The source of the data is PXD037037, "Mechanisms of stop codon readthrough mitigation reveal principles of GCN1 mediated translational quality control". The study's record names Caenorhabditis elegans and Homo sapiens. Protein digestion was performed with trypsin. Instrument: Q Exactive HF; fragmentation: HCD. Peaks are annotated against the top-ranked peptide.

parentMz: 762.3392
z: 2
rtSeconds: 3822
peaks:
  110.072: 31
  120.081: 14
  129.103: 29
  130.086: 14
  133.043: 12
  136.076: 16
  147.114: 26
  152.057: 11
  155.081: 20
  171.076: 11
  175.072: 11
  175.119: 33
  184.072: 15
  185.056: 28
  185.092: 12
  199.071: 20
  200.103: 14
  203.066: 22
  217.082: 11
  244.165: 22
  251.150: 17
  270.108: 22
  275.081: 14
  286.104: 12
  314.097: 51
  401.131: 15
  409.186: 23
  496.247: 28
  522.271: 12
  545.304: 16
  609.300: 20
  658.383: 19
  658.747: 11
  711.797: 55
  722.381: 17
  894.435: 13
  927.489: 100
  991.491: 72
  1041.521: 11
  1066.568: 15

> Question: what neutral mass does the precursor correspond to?
1522.664 Da = 2 × (m/z − 1.00728).

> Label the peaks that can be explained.
y1: 175.119
y3: 409.186
y4: 522.271
y5: 609.300
y6: 722.381
y8: 894.435
y9: 991.491
y9++: 496.247
b2: 203.066
y5-CH4SO: 545.304
y9-CH4SO: 927.489
b2-H2O: 185.056
b3-H2O: 314.097
b4-H2O: 401.131
a2: 175.072
internal PGD: 270.108

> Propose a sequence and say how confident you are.
DSESNPGDLSISM(ox)R (0.99)

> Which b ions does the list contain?
b2.

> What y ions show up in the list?
y1, y3, y4, y5, y6, y8 and y9.